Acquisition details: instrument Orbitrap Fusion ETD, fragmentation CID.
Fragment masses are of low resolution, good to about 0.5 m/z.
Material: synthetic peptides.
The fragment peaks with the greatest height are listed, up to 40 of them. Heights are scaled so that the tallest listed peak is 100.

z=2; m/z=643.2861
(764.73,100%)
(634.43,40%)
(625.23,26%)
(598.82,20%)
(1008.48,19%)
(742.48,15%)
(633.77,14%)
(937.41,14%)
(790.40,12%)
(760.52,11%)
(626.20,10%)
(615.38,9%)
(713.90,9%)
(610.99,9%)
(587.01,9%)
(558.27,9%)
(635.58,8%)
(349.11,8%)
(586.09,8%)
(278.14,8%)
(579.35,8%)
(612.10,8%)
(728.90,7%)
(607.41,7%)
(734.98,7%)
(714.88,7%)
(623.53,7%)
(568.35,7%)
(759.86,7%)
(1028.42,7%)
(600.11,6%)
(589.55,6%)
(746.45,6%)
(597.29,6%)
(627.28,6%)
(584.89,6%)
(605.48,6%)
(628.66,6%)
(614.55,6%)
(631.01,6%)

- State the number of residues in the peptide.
  A total of 11 residues.

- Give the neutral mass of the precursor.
  1284.558 Da, where the mass equals 2 times (m/z − 1.00728).

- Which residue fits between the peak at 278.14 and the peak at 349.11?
  Observed difference: 70.97. Matching residue: alanine (A). Residue mass: 71.04.

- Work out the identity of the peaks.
  - b2, 278.14
- b3, 349.11
- y5, 558.27
- b5-H2O, 579.35
- b5, 597.29
- b10++, 598.82
- parent-H2O++, 634.43
- y7, 790.40
- y8, 937.41
- y9, 1008.48
- b8, 1028.42

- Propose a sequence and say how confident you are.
  NYAFTMHYPAA
Estimated probability: 0.99

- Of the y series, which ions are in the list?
  y5, y7, y8 and y9.

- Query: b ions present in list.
  b2, b3, b5, b8 and b10.

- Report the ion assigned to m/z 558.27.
  The peak at m/z 558.27 is assigned to y5, which represents the last 5 residues (HYPAA), charge 1+.